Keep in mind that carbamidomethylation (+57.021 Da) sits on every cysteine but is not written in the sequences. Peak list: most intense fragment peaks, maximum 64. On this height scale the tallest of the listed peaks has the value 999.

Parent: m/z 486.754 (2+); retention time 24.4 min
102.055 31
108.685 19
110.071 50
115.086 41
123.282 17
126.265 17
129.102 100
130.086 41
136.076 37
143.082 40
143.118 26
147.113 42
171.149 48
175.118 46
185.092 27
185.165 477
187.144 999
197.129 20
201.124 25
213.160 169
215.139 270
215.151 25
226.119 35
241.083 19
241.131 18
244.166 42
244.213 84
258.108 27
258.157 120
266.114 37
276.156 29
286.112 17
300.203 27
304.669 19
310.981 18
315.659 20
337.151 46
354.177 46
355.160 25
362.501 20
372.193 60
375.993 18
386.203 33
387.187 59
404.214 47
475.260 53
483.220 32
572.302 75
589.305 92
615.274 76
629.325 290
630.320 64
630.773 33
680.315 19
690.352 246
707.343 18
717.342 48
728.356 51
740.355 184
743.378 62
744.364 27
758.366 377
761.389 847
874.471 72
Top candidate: TLEGPAQEK
Assignment confidence: 0.99
Next best: none in contention
Modified residues: none
Molecular formula: C41H69N11O16
Matched intensity: 45%
Cleavages seen: 6 of 8
Source protein: F-BAR domain-containing protein (EHI_105210, C4M126)
Position in protein: 160-168
Organism: Entamoeba histolytica
Measured neutral mass: 971.493 Da
Stretches of unproven order: T1-L2, P5-A6
Identified fragments: {"E immonium": 102.055, "y1-H2O": 129.102, "y1-NH3": 130.086, "y1": 147.113, "a2": 187.144, "b2-H2O": 197.129, "b2": 215.139, "GPA internal": 226.119, "QE internal": 258.108, "y2": 276.156, "GPAQ internal": 354.177, "EGPA internal": 355.160, "y3-H2O": 386.203, "y3-NH3": 387.187, "y3": 404.214, "y5": 572.302, "y6": 629.325, "y7-H2O": 740.355, "y7": 758.366}

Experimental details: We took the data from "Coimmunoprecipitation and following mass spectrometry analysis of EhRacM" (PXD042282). Sample: Entamoeba histolytica HM-1:IMSS. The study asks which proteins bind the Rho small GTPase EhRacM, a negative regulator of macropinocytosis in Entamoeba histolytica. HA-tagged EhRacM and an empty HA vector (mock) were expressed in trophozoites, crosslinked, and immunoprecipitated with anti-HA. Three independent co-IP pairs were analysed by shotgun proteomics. Conditions of this sample: strain: HM-1:IMSS; material: trophozoites; genotype: HA-EhRacM overexpression; treatment: DSP crosslinking; medium: BIS medium; extract: anti-HA co-immunoprecipitation eluate. Protein cleavage by trypsin. What were the spectra measured on? Orbitrap Fusion Lumos.